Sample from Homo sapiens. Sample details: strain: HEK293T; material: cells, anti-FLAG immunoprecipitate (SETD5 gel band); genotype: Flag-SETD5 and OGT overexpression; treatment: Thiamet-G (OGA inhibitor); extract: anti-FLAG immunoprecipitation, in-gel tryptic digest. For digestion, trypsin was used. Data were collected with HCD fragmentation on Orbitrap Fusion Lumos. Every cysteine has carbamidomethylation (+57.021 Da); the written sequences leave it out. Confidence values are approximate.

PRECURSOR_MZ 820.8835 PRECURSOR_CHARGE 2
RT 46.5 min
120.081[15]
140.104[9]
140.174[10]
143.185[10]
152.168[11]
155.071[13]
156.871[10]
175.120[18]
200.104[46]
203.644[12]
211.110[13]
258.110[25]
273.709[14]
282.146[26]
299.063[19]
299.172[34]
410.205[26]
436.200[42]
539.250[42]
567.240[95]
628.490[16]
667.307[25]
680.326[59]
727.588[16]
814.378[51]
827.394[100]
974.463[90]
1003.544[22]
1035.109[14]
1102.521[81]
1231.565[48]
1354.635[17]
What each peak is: 175.120 [y1 +R] | 436.200 [y3 +CT] | 567.240 [y4 +M] | 680.326 [y5 +L] | 827.394 [y6 +F] | 974.463 [y7 +F] | 1102.521 [y8 +Q] | 1231.565 [y9 +E] | 211.110 [b2 +(pyro)-QV] | 282.146 [b3 +A] | 410.205 [b4 +Q] | 539.250 [b5 +E] | 667.307 [b6 +Q] | 814.378 [b7 +F] | 200.104 [AQ internal] | 258.110 [QE internal] | 299.172 [VAQ internal] | 120.081 [Imm-F]
Leading candidate: (pyro)-QVAQEQFFLMCTR (confidence 0.99)
Modifications: cyclisation to pyroglutamate on the N-terminus
Molecular formula: C72H109N19O21S2
Monoisotopic mass: 1639.7487 Da
Precursor error: +2.3 ppm
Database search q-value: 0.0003